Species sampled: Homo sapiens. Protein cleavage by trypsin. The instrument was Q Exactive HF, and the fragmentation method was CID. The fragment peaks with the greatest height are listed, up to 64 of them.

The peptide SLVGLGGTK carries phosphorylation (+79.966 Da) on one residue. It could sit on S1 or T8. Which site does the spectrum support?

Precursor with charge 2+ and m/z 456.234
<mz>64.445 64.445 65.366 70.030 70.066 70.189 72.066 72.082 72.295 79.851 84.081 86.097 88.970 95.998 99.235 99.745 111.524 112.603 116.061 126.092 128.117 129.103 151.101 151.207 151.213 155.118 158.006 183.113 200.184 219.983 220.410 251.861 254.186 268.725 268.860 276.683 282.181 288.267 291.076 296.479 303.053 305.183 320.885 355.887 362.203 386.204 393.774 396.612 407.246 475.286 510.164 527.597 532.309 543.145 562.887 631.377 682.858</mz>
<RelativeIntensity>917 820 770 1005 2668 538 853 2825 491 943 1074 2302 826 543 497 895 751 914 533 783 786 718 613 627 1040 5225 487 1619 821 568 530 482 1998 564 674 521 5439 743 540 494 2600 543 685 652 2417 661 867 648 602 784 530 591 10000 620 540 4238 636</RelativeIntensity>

So it is S1: S(ph)LVGLGGTK. Compatible with y4 at 362.203, y6 at 532.309 and y7 at 631.377: S1. Not compatible: T8.

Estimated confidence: high
Peak labels: {"immonium V": 72.08, "immonium K-NH3": 84.08, "immonium L/I": 86.10, "y1-H2O": 129.10, "b2-H3PO4": 183.11, "b3-H3PO4": 282.18, "y3": 305.18, "y4": 362.20, "p-H3PO4 2+": 407.25, "y5": 475.29, "y6": 532.31, "y7": 631.38}